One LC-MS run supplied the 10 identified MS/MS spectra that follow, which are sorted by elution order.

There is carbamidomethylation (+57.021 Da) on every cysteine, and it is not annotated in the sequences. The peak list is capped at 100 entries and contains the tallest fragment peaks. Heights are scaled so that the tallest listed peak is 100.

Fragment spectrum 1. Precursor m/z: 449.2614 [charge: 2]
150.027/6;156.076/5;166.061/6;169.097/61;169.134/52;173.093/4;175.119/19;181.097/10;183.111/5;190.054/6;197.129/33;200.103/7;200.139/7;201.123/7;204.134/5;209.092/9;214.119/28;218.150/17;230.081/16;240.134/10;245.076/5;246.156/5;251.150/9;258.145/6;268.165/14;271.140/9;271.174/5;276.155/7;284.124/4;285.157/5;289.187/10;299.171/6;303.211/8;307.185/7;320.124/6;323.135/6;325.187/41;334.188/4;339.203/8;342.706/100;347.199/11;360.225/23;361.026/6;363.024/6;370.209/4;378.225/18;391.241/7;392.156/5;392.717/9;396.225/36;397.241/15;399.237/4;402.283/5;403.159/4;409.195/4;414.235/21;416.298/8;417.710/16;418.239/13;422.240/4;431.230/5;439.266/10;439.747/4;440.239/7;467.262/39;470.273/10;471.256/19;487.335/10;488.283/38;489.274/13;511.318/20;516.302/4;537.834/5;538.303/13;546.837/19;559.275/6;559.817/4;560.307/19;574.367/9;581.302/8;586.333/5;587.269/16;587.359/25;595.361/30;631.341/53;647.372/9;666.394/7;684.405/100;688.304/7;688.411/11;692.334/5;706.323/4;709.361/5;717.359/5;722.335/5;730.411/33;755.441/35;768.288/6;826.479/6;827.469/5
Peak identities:
- 218.15: y2
- 289.19: y3
- 360.23: y4
- 488.28: y5
- 684.41: y7
- 342.71: y7^2+
- 755.44: y8
- 378.23: y8^2+
- 826.48: y9
- 214.12: b3
- 538.30: b6
- 200.14: y2-H2O
- 201.12: y2-NH3
- 471.26: y5-NH3
- 396.23: b9-NH3^2+
- 240.13: internal AAP
- 268.17: internal APV
- 271.14: internal QAA
- 299.17: internal VQA
- 325.19: internal PVQ
- 339.20: internal AAPV
- 370.21: internal VQAA
- 399.24: internal QAAK
- 467.26: internal PVQAA
- 595.36: internal PVQAAK
Best hit: AAAPVQAAKA
How sure: near certain, 99%
Other possibilities: none

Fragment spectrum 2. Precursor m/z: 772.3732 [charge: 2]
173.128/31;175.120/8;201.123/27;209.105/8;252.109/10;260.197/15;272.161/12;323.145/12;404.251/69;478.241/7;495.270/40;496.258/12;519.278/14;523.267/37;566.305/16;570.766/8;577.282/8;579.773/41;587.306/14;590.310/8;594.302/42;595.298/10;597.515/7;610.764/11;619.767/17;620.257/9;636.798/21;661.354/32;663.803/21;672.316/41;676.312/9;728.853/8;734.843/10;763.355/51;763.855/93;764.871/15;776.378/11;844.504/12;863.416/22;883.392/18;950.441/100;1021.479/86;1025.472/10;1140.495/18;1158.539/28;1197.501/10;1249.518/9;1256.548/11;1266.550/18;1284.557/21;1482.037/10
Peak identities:
- 260.20: y2
- 404.25: y4
- 519.28: y5
- 590.31: y6
- 661.35: y7
- 776.38: y8
- 863.42: y9
- 950.44: y10
- 1021.48: y11
- 1158.54: y12
- 579.77: y12^2+
- 636.80: y13^2+
- 672.32: y14^2+
- 728.85: y15^2+
- 201.12: b2
- 272.16: b3
- 523.27: b5
- 594.30: b6
- 883.39: b9
- 1025.47: b11
- 1140.50: b12
- 1197.50: b13
- 1284.56: b14
- 570.77: y12-H2O^2+
- 663.80: y14-NH3^2+
- 577.28: b6-NH3
- 1266.55: b14-H2O
- 173.13: a2
- 495.27: a5
- 566.31: a6
- 1256.55: a14
- 763.36: precursor-H2O^2+
- 763.86: precursor-NH3^2+
- 209.11: internal HA
- 252.11: internal NH
- 323.15: internal ANH
Best hit: SLANHASSDAADGSIK
How sure: near certain, 99%
Other possibilities: none

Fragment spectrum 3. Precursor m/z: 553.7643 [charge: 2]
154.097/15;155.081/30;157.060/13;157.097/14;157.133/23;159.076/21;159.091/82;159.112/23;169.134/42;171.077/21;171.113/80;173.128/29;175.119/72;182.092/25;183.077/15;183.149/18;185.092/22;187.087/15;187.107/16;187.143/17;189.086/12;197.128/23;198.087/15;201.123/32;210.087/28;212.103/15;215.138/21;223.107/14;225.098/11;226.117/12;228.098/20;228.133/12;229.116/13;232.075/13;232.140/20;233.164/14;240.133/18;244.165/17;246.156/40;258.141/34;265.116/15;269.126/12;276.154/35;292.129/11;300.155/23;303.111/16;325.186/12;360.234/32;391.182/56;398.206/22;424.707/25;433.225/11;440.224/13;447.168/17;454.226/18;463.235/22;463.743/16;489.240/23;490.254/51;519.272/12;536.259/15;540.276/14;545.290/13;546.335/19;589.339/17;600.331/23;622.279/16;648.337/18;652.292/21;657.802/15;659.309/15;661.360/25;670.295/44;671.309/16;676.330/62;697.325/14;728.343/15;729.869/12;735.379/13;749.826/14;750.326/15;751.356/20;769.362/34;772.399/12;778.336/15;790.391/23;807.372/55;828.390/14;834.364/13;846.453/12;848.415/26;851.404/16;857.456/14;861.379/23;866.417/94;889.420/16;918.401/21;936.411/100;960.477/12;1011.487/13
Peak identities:
- 276.15: y2
- 391.18: y3
- 490.25: y4
- 676.33: y5
- 807.37: y6
- 936.41: y7
- 171.11: b2
- 300.16: b3
- 659.31: y5-NH3
- 918.40: y7-H2O
- 447.17: internal EMW
- 159.09: Imm-W
Best hit: AVEMWVDEK
How sure: near certain, 99%
Other possibilities: none

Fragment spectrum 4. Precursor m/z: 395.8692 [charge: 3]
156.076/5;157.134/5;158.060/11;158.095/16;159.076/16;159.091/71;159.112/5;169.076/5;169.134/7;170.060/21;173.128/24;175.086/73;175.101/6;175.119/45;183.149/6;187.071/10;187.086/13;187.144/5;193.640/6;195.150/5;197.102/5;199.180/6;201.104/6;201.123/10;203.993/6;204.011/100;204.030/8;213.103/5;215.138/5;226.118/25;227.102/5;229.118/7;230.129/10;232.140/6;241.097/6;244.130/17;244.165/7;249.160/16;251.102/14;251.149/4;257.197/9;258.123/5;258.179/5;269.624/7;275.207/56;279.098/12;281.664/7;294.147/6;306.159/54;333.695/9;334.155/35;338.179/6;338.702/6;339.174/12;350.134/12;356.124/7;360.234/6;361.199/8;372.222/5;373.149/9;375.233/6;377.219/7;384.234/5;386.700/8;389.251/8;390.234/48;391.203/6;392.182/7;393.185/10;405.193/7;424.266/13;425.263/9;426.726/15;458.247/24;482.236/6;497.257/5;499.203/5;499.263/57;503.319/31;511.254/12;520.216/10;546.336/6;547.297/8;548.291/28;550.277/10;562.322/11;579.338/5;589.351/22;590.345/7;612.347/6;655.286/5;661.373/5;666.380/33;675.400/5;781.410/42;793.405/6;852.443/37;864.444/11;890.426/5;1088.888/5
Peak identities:
- 275.21: y2
- 390.23: y3
- 503.32: y4
- 666.38: y5
- 333.70: y5^2+
- 781.41: y6
- 391.20: y6^2+
- 852.44: y7
- 426.73: y7^2+
- 334.16: b2
- 405.19: b3
- 520.22: b4
- 257.20: y2-H2O
- 258.18: y2-NH3
- 372.22: y3-H2O
- 511.25: y8-NH3^2+
- 306.16: a2
- 350.13: internal ADY
- 373.15: internal WAD
- 392.18: internal DYI
- 159.09: Imm-W
Best hit: FWADYIDKK
How sure: near certain, 98%
Other possibilities: none

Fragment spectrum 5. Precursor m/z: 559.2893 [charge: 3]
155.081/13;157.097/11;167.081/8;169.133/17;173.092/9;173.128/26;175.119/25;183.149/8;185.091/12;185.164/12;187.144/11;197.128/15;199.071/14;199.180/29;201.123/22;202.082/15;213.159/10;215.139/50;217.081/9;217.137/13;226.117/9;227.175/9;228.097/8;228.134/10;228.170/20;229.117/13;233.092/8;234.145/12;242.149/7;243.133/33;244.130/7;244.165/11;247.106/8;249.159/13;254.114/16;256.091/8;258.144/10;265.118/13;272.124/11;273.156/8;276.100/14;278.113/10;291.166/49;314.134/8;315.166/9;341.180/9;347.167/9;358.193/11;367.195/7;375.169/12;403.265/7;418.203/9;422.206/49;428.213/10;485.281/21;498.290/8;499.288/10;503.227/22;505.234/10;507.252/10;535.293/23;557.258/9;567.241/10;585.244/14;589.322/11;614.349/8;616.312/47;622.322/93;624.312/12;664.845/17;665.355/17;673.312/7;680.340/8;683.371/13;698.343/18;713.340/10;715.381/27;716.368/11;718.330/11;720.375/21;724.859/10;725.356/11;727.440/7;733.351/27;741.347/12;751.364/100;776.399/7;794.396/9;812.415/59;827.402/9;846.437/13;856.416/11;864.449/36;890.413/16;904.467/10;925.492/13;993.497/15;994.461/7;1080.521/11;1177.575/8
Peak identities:
- 234.15: y2
- 291.17: y3
- 422.21: y4
- 535.29: y5
- 622.32: y6
- 751.36: y7
- 864.45: y8
- 993.50: y9
- 1080.52: y10
- 1177.58: y11
- 228.17: b2
- 499.29: b5
- 683.37: b7
- 812.42: b8
- 925.49: b9
- 273.16: y3-H2O
- 733.35: y7-H2O
- 846.44: y8-H2O
- 665.36: b7-H2O
- 794.40: b8-H2O
- 254.11: internal PSS-H2O
- 272.12: internal PSS
- 276.10: internal MGS
- 314.13: internal PSE
Best hit: VKPSSPSELESLMGSK
How sure: near certain, 99%
Other possibilities: none

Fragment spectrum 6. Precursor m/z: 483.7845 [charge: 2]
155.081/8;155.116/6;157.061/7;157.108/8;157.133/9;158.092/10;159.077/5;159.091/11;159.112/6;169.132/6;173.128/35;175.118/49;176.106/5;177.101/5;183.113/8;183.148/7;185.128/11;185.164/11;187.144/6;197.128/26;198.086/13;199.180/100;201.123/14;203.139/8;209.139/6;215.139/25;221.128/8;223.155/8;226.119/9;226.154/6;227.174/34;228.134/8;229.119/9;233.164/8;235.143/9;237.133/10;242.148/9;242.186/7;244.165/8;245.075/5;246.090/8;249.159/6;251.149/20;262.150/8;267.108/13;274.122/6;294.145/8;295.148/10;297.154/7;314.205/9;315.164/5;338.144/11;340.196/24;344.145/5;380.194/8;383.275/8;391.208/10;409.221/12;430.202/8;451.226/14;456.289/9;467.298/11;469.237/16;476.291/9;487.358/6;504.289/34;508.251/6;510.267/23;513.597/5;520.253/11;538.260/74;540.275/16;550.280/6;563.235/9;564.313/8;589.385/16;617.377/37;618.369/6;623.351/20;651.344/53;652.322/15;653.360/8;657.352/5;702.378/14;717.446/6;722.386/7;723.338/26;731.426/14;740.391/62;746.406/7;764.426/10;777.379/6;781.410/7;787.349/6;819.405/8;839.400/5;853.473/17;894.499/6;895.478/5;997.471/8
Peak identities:
- 203.14: y2
- 340.20: y3
- 469.24: y4
- 540.28: y5
- 653.36: y6
- 740.39: y7
- 853.47: y8
- 227.17: b2
- 314.21: b3
- 764.43: b7
- 185.13: y2-H2O
- 451.23: y4-H2O
- 226.12: y4-H2O^2+
- 722.39: y7-H2O
- 199.18: a2
- 338.14: internal AEH
Best hit: ILSLAEHIA
How sure: near certain, 99%
Other possibilities: none

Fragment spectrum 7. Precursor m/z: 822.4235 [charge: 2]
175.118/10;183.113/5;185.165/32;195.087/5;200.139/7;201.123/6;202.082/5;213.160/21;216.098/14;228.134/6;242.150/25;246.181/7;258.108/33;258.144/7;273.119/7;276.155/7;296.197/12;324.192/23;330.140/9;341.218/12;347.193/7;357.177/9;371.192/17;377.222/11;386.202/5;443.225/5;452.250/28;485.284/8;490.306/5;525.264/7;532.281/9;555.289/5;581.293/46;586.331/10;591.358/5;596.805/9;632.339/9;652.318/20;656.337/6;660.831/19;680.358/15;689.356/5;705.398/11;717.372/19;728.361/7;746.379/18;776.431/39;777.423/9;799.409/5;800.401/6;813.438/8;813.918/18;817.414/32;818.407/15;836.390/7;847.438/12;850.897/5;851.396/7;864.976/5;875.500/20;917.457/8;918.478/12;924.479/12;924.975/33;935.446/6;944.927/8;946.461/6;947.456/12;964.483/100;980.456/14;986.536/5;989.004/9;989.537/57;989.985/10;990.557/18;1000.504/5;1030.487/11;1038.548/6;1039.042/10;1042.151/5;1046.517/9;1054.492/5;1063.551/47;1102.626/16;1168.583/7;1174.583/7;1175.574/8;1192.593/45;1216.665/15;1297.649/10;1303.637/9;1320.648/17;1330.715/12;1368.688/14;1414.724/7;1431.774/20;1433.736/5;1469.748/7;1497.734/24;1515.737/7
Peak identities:
- 276.16: y2
- 347.19: y3
- 632.34: y5
- 746.38: y6
- 817.41: y7
- 964.48: y8
- 1063.55: y9
- 532.28: y9^2+
- 1192.59: y10
- 596.81: y10^2+
- 1320.65: y11
- 660.83: y11^2+
- 1433.74: y12
- 717.37: y12^2+
- 324.19: b3
- 452.25: b4
- 581.29: b5
- 680.36: b6
- 1297.65: b11
- 1368.69: b12
- 1497.73: b13
- 258.14: y2-H2O
- 728.36: y6-H2O
- 799.41: y7-H2O
- 947.46: y8-NH3
- 1046.52: y9-NH3
- 1174.58: y10-H2O
- 1175.57: y10-NH3
- 1303.64: y11-NH3
- 652.32: y11-NH3^2+
- 183.11: a2
- 296.20: a3
- 185.17: internal VI-CO
- 213.16: internal VI
- 242.15: internal IQ
- 258.11: internal QE
- 341.22: internal VIQ
- 357.18: internal QEV
- 371.19: internal IQE
Best hit: [Gln->pyro-Glu]-QVIQEVFANREAEK
How sure: near certain, 99%
Other possibilities: none

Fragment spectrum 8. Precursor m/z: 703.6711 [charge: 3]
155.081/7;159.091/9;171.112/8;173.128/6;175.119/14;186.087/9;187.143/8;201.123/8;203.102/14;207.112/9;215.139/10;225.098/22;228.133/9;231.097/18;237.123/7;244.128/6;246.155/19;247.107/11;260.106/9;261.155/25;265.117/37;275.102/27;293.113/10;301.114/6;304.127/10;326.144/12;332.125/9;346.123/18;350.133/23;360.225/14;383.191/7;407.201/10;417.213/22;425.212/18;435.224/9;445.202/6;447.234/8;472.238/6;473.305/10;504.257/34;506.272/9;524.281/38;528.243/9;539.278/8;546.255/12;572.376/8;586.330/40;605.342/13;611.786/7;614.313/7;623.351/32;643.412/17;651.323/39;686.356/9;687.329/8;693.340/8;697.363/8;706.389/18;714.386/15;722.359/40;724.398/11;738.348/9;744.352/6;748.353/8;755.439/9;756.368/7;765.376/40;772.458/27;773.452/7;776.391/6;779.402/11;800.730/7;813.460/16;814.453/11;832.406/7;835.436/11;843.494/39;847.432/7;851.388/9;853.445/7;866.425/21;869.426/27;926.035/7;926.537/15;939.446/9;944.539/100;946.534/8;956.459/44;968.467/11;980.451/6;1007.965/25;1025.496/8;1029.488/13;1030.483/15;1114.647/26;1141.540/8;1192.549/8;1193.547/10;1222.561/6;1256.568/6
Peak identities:
- 261.16: y2
- 447.23: y3
- 504.26: y4
- 651.32: y5
- 722.36: y6
- 869.43: y7
- 956.46: y8
- 1141.54: y10
- 1256.57: y11
- 225.10: b2
- 326.14: b3
- 425.21: b4
- 524.28: b5
- 623.35: b6
- 724.40: b7
- 853.45: b8
- 968.47: b9
- 1025.50: b10
- 244.13: y2-NH3
- 407.20: b4-H2O
- 506.27: b5-H2O
- 605.34: b6-H2O
- 706.39: b7-H2O
- 835.44: b8-H2O
- 1222.56: b12-H2O
- 611.79: b12-H2O^2+
- 301.11: internal DGQ
- 346.12: internal TED
- 159.09: Imm-W
Best hit: SHTVVVTEDGQSFAFGWNK
How sure: near certain, 99%
Other possibilities: none

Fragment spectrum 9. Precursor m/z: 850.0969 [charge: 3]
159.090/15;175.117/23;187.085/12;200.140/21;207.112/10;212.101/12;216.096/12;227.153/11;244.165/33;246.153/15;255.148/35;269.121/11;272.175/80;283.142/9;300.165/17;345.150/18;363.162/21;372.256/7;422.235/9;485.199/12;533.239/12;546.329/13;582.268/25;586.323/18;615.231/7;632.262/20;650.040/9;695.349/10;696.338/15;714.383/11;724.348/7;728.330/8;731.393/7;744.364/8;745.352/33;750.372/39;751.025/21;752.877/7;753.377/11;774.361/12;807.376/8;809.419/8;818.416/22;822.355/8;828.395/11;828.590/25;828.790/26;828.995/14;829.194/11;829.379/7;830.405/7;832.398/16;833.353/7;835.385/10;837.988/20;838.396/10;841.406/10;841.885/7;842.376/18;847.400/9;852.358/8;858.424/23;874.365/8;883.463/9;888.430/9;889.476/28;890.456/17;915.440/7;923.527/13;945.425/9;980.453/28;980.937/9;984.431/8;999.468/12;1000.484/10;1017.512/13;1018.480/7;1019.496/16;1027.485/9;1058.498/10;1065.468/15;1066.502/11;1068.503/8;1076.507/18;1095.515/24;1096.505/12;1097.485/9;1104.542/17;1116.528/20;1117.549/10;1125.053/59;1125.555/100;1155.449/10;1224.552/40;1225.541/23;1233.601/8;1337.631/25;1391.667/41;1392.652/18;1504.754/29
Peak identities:
- 244.17: y2
- 372.26: y3
- 731.39: y7
- 818.42: y8
- 889.48: y9
- 1017.51: y10
- 1104.54: y11
- 1233.60: y12
- 1391.67: y14
- 696.34: y14^2+
- 1504.75: y15
- 752.88: y15^2+
- 809.42: y16^2+
- 1019.50: y20^2+
- 1076.51: y21^2+
- 1125.05: y22^2+
- 750.37: y22^3+
- 300.17: b2
- 714.38: y7-NH3
- 1000.48: y10-NH3
- 744.36: y15-NH3^2+
- 1116.53: y22-NH3^2+
- 1027.49: b9-NH3
- 272.18: a2
- 269.12: internal PNG
- 485.20: internal PNGSE
- 632.26: internal PNGSEF
- 159.09: Imm-W
- 753.38: y15^2+ 13C
- 1125.56: y22^2+ 13C
Best hit: WLPNGSEFILGTESQASNSSAKPK
How sure: near certain, 99%
Other possibilities: none

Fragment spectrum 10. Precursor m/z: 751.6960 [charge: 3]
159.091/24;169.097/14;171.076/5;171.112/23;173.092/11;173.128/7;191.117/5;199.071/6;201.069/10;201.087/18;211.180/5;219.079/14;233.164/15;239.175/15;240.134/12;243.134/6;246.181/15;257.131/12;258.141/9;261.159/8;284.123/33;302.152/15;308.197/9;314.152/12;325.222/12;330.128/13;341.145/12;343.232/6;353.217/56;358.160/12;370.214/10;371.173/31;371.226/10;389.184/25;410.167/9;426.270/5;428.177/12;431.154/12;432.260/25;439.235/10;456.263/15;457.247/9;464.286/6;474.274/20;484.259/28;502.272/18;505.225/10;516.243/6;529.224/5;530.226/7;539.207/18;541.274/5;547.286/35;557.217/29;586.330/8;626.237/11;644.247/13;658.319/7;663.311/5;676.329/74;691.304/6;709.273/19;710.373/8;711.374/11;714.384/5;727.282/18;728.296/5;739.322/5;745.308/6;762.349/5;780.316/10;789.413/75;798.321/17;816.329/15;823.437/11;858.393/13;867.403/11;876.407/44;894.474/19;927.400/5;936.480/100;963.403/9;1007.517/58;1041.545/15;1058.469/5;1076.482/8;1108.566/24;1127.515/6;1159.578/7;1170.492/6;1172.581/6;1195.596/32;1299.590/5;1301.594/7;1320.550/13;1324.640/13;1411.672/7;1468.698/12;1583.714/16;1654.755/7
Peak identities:
- 246.18: y2
- 432.26: y3
- 547.29: y4
- 676.33: y5
- 789.41: y6
- 936.48: y7
- 1007.52: y8
- 1108.57: y9
- 1195.60: y10
- 1324.64: y11
- 1411.67: y12
- 1468.70: y13
- 1583.71: y14
- 1654.76: y15
- 876.41: y16^2+
- 171.11: b2
- 302.15: b3
- 389.18: b4
- 502.27: b5
- 658.32: y5-H2O
- 867.40: y16-H2O^2+
- 371.17: b4-H2O
- 484.26: b5-H2O
- 1299.59: b14-H2O
- 474.27: a5
- 169.10: internal PA
- 173.09: internal TA
- 201.07: internal MS-H2O
- 219.08: internal MS
- 233.16: internal FI-CO
- 243.13: internal IE
- 261.16: internal FI
- 284.12: internal PAD
- 341.15: internal PADG
- 358.16: internal IED
- 428.18: internal PADGS
- 431.15: internal EDW
- 505.23: internal FIED
- 530.23: internal EDWV
- 557.22: internal PADGSE
- 159.09: Imm-W
Best hit: GLMSLPADGSESTAFIEDWVK
How sure: near certain, 99%
Other possibilities: none

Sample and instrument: The biological source of the sample is Nicotiana benthamiana. The sample: material: leaf; treatment: vehicle (DMSO). Digestion was done with trypsin. Mass spectrometer: Q Exactive. Fragmentation method: HCD.